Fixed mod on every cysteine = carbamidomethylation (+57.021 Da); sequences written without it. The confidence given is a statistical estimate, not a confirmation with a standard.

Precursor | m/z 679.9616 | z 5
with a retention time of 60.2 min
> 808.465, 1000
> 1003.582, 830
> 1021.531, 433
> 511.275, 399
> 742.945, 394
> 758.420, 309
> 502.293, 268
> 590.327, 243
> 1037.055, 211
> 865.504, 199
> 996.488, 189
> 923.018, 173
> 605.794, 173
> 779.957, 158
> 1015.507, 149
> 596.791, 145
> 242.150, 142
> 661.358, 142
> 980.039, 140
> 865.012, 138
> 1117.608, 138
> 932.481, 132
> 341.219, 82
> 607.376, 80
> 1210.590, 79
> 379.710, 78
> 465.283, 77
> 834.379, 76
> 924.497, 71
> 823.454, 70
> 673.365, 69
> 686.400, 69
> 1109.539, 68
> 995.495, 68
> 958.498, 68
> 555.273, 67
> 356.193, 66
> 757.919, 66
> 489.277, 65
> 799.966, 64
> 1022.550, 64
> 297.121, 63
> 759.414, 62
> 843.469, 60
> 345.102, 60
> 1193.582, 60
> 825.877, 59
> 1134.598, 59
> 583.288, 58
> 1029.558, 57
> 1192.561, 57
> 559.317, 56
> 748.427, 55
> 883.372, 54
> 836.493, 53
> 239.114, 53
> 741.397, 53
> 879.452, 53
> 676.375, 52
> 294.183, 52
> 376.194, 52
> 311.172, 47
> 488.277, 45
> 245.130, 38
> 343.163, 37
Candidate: unidentified
Measured neutral mass: 3394.772 Da

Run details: Sample species: Homo sapiens. Sample details: strain: HEK293T; material: cells; treatment: paclitaxel (mitotic arrest); time: mitosis; medium: DMEM with 10% fetal bovine serum; extract: anti-FLAG immunoprecipitation, in-gel digest. The proteins underwent trypsin digestion. Run on Q Exactive HF, fragmented with HCD.